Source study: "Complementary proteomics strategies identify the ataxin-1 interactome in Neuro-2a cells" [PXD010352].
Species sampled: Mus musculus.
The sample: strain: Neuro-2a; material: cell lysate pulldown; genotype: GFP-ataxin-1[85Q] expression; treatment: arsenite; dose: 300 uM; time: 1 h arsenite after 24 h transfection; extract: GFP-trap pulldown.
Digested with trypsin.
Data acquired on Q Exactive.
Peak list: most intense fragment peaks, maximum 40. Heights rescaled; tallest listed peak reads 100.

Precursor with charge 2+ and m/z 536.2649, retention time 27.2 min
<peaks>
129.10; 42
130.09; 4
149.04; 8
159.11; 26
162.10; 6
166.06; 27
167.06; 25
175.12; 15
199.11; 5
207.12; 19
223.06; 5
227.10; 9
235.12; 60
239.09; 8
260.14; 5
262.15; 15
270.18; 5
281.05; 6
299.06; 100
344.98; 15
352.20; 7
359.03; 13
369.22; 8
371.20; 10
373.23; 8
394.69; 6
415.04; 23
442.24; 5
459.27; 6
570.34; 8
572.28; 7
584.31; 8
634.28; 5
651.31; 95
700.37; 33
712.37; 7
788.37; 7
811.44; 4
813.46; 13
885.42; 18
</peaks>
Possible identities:
1) SVPHPYESR (confidence 0.99)
Modifications: none
Molecular formula: C47H70N14O15
Calculated monoisotopic mass: 1070.5145 Da
Matched intensity: 27%
Bond coverage: 5 of 8
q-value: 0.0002
Protein match: Ataxin-1 (Atxn1, P54254)
Position in protein: 327-335
Organism: Mus musculus
Measured neutral mass: 1070.515 Da
Assignments: 159.11 a2 | 175.12 y1 | 262.15 y2 | 394.69 y6²⁺ | 634.28 y5-NH3 | 651.31 y5 | 788.37 y6 | 885.42 y7